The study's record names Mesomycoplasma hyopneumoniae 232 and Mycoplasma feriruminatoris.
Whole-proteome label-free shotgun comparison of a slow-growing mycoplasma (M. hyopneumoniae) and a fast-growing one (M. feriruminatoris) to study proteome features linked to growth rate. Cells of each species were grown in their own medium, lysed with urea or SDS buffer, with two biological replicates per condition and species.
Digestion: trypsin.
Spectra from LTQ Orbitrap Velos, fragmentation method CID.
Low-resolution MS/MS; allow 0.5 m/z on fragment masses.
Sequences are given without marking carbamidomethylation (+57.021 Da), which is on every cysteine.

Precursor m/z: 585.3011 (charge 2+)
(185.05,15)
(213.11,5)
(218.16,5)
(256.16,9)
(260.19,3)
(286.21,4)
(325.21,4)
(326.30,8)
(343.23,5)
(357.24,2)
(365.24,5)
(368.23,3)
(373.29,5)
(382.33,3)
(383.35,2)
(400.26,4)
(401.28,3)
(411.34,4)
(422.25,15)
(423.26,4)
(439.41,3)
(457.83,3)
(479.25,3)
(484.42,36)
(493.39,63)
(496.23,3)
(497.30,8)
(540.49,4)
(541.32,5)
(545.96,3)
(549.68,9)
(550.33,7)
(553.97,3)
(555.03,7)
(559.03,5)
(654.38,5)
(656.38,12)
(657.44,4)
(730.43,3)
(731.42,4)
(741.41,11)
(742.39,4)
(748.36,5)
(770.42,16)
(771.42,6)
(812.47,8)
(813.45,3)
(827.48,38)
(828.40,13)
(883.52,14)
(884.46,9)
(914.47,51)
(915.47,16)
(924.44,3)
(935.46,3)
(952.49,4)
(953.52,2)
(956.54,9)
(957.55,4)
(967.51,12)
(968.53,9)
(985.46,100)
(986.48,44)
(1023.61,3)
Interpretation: AIASGNAYGFAK [secure, 99%]
Elemental formula: C53H80N14O16 | Monoisotopic mass: 1168.5877 Da | Mass error: -0.0 ppm | Share of listed intensity explained: 79% | Cleavages seen: 10 of 11 | Protein match: Dihydrolipoyl dehydrogenase (pdhD, Q600F1) | Position in protein: 535-546 | Measured neutral mass: 1168.588 Da | Order taken from the database: A7-Y8
Fragment ions:
(185.05,15) [b2]
(213.11,5) [unknown]
(218.16,5) [y2]
(256.16,9) [b3]
(260.19,3) [unknown]
(286.21,4) [unknown]
(325.21,4) [b4-H2O]
(326.30,8) [unknown]
(343.23,5) [b4]
(357.24,2) [unknown]
(365.24,5) [y3]
(368.23,3) [unknown]
(373.29,5) [unknown]
(382.33,3) [b5-H2O]
(383.35,2) [unknown]
(400.26,4) [b5]
(401.28,3) [unknown]
(411.34,4) [unknown]
(422.25,15) [y4]
(423.26,4) [y4 isotope]
(439.41,3) [unknown]
(457.83,3) [y9++]
(479.25,3) [unknown]
(484.42,36) [y10-H2O++]
(493.39,63) [y10++]
(496.23,3) [b6-H2O]
(497.30,8) [b6-NH3]
(540.49,4) [unknown]
(541.32,5) [unknown]
(545.96,3) [unknown]
(549.68,9) [y11++]
(550.33,7) [unknown]
(553.97,3) [unknown]
(555.03,7) [unknown]
(559.03,5) [unknown]
(654.38,5) [unknown]
(656.38,12) [y6]
(657.44,4) [y6 isotope]
(730.43,3) [b8-H2O]
(731.42,4) [b8-NH3]
(741.41,11) [unknown]
(742.39,4) [unknown]
(748.36,5) [b8]
(770.42,16) [y7]
(771.42,6) [y7 isotope]
(812.47,8) [unknown]
(813.45,3) [unknown]
(827.48,38) [y8]
(828.40,13) [y8 isotope]
(883.52,14) [unknown]
(884.46,9) [unknown]
(914.47,51) [y9]
(915.47,16) [y9 isotope]
(924.44,3) [a10]
(935.46,3) [b10-NH3]
(952.49,4) [b10]
(953.52,2) [b10 isotope]
(956.54,9) [unknown]
(957.55,4) [unknown]
(967.51,12) [y10-H2O]
(968.53,9) [y10-H2O isotope]
(985.46,100) [y10]
(986.48,44) [y10 isotope]
(1023.61,3) [b11]